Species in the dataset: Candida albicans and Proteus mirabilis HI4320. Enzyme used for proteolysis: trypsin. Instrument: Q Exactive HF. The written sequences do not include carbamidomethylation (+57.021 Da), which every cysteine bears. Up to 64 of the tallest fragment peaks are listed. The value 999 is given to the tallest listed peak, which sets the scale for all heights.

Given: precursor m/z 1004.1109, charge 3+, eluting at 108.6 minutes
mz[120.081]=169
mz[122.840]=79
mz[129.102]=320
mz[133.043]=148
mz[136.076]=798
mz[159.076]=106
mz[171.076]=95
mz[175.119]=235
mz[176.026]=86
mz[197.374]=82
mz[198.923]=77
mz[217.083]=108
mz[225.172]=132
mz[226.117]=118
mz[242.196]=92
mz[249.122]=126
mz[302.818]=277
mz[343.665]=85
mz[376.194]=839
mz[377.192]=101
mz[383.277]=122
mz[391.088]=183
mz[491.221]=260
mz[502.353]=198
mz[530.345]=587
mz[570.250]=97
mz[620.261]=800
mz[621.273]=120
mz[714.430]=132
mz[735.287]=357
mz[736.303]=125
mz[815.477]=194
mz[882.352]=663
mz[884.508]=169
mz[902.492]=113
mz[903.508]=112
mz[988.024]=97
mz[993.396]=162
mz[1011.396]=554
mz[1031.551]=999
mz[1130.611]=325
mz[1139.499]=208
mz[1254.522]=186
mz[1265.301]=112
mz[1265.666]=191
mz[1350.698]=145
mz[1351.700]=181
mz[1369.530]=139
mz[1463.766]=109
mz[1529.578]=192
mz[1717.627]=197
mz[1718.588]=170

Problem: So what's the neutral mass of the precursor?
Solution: 3009.311 Da, the result of (m/z minus 1.00728) times 3.

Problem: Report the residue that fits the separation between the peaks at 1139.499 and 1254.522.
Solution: The separation is 115.023, consistent with aspartate (D) at residue mass 115.027.

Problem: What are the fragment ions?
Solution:
y1: 175.119
y3: 376.194
y4: 491.221
y5: 620.261
y6: 735.287
y7: 882.352
y8: 1011.396
y9: 1139.499
y9^2+: 570.250
y10: 1254.522
y11: 1369.530
y12: 1529.578
y14: 1717.627
b3: 383.277
b4: 530.345
b6: 714.430
b7: 815.477
b8: 902.492
b9: 1031.551
b10: 1130.611
b12: 1350.698
y8-H2O: 993.396
b8-H2O: 884.508
a2: 242.196
internal-SE: 217.083
internal-CDD: 391.088
imm. F: 120.081
imm. C(cam): 133.043
imm. Y: 136.076
b12 M+1: 1351.700

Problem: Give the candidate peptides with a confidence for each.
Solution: RIIFPSTSEVYGMCDDKEFDEDNSR
How sure: confident

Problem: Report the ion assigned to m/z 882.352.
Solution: The peak at m/z 882.352 is the ion y7, which here means the last 7 residues (FDEDNSR), charge 1+.